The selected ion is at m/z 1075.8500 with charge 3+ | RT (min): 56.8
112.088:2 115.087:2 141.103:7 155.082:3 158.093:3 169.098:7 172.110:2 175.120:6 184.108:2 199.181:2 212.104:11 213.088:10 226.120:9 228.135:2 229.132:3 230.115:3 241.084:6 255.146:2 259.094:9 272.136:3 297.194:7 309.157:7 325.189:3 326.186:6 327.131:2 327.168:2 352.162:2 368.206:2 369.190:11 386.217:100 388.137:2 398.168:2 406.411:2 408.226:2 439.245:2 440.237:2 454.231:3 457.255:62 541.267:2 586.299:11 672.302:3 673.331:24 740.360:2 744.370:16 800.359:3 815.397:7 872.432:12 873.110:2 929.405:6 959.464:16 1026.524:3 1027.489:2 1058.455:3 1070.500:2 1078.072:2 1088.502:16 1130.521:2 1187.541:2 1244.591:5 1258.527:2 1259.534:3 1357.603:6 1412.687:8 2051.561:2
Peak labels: 175.120 [y1 +R]; 386.217 [y4 +PGG]; 457.255 [y5 +A]; 229.132 [y5^2]; 586.299 [y6 +E]; 673.331 [y7 +S]; 744.370 [y8 +A]; 815.397 [y9 +A]; 872.432 [y10 +G]; 959.464 [y11 +S]; 1088.502 [y12 +E]; 1244.591 [y14 +GV]; 1412.687 [y16 +PA]; 1026.524 [b10]; 158.093 [y1-NH3]; 272.136 [y3-NH3]; 368.206 [y4-H2O]; 369.190 [y4-NH3]; 440.237 [y5-NH3]; 1070.500 [y12-H2O]; 1027.489 [y22-NH3^2]; 199.181 [a2]; 141.103 [PA-CO internal]; 155.082 [PG internal]; 169.098 [PA internal]; 184.108 [PN-CO internal]; 212.104 [PN internal]; 226.120 [PAG internal]; 228.135 [AGV internal]; 230.115 [AAS internal]; 241.084 [EE-H2O internal]; 259.094 [EE internal]; 309.157 [PPN internal]; 325.189 [PAGV internal]; 327.168 [TPAG internal]; 388.137 [EEE internal]; 454.231 [PAGVE internal]; 541.267 [PAGVES internal]; 672.302 [PPNSFE internal]; 112.088 [immonium R-NH3]
Likeliest peptide: LLPPNSFEGAEEEAVQ[Deamidated]TPAGVESGAASEAPGGR, probability 40%; alternatively LLPPNSFEGAEEEAVQTPAGVESGAASEAPGGR selected as M+1, probability 35%; alternatively LLPPN[Deamidated]SFEGAEEEAVQTPAGVESGAASEAPGGR, probability 10%
Observed mass: 3224.528 Da

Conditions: Taxonomy: Homo sapiens. Fragmentation type: HCD.